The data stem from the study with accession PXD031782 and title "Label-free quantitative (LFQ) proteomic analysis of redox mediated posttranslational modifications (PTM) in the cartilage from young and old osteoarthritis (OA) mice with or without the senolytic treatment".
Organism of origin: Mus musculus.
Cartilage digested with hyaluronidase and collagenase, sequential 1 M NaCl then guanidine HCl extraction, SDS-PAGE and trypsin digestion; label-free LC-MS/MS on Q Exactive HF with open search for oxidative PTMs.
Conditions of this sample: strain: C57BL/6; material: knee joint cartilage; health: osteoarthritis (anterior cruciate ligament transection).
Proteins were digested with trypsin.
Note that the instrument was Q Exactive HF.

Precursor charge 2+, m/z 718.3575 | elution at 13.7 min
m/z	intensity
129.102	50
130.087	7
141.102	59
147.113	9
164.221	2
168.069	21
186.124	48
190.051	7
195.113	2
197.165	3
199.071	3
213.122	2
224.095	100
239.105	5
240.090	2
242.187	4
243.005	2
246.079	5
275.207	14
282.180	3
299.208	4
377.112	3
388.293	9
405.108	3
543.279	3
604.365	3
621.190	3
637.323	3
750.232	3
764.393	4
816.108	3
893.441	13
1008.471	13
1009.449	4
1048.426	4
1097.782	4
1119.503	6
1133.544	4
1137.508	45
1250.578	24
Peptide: [+57.0215]-KLEDEC[+57.0215]SELKK
How sure: 0.80
Lower-ranked matches: K[+57.0215]LEDEC[+57.0215]SELKK (0.10)
The doubt is over which residue is modified.
Neutral mass: 1434.700 Da
Explained peaks (top candidate): 129.102 y1-H2O, 186.124 b1, 1137.508 y9, 1250.578 y10, 275.207 y2, 1008.471 y8, 893.441 y7, 147.113 y1, 388.293 y3, 130.087 y1-NH3, 1119.503 y9-H2O, 1048.426 b8, 242.187 int LK, 764.393 y6, 299.208 b2, 604.365 y5, 405.108 int DEC[+57.0215], 543.279 b4, 282.180 b2-NH3, 377.112 int EC[+57.0215]S